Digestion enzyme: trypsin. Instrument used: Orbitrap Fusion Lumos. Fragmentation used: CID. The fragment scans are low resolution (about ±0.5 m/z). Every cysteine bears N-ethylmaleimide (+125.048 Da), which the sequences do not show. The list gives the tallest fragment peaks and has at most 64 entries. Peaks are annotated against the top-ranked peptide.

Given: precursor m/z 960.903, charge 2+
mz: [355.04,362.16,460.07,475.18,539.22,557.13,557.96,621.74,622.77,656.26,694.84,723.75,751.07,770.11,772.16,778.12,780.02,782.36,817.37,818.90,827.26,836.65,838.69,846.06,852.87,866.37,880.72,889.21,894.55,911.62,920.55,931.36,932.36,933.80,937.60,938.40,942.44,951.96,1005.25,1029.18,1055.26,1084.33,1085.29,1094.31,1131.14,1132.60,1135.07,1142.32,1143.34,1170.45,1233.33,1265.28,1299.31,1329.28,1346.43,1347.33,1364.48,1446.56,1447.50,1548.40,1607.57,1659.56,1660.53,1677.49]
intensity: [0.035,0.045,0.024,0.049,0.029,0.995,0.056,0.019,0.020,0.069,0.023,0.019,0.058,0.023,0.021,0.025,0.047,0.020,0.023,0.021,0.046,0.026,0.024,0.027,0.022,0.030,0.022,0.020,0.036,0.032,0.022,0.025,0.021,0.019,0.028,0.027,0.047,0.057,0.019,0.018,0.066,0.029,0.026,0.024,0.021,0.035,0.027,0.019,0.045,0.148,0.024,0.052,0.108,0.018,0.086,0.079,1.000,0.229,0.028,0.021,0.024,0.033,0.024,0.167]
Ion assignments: y_4+ = 460.07; y_5+ +P = 557.13; y_6+ +V = 656.26; y_7+ +N = 770.11; y_8+ +G = 827.26; y_9+ +C = 1055.26; y_10+ +D = 1170.45; y_11+ +E = 1299.31; y_12+ +F = 1446.56; b_3+ +DDM = 362.16; b_4+ +I = 475.18; b_6+ +FE = 751.07; b_7+ +D = 866.37; b_8+ +C = 1094.31; b_10+ +GN = 1265.28; b_11+ +V = 1364.48; b_13+ +PS = 1548.40; b_14+ +E = 1677.49; y_3-H2O+ = 355.04; y_5-H2O+ = 539.22; b_11-H2O+ = 1346.43; b_14-H2O+ = 1659.56; p-H2O++ = 951.96; y_5+ isotope = 557.96; y_12+ isotope = 1447.50
Call: DDMIFEDCGNVPSEPK (prob. 99%)
Modified residues: only the fixed ones | Chemical formula: C81H121N19O31S2 | Theoretical neutral mass: 1919.7917 Da | Cleavages seen: 12 of 15 | Precursor neutral mass: 1919.791 Da